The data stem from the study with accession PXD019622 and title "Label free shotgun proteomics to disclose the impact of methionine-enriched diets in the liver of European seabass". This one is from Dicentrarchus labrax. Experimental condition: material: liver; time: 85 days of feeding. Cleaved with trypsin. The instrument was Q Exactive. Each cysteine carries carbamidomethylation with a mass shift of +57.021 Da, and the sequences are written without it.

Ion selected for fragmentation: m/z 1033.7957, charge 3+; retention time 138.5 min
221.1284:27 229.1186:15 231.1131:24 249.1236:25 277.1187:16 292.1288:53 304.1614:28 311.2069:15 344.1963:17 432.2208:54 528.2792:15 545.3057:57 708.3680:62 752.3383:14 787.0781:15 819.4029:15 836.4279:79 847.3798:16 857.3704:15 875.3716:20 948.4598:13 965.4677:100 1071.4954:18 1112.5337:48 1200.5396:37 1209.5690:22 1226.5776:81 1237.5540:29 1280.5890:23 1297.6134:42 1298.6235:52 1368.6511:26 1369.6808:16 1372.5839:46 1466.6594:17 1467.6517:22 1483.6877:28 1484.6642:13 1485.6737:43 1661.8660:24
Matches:
1. FTLDCTHPVEDGIMDAANFEQYLQER, probability 99%
Modified residues: only the fixed ones; Elemental formula: C134H199N35O46S2; Matched intensity: 87%; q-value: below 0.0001; Protein match: Large ribosomal subunit protein eL22 (RL22, E6ZGH1); Taxon: Dicentrarchus labrax; Neutral mass: 3098.365 Da; Order not fixed by the main ion series: F1-T2, L3-H7, P8-V9, D11-G12, E25-R26
Peak assignments:
- y2, 304.1614
- y3, 432.2208
- y4, 545.3057
- y5, 708.3680
- y6, 836.4279
- y7, 965.4677
- y8, 1112.5337
- y9, 1226.5776
- y10, 1297.6134
- y11, 1368.6511
- y12, 1483.6877
- b2, 249.1236
- b7, 875.3716
- b9, 1071.4954
- b10, 1200.5396
- b12, 1372.5839
- b13, 1485.6737
- y4-NH3, 528.2792
- y6-NH3, 819.4029
- y10-NH3, 1280.5890
- y12-NH3, 1466.6594
- b2-H2O, 231.1131
- b3-H2O, 344.1963
- b7-H2O, 857.3704
- b13-H2O, 1467.6517
- a2, 221.1284
- a7, 847.3798
- int LD, 229.1186
- int FE, 277.1187
- int QY, 292.1288
- y10 iso1, 1298.6235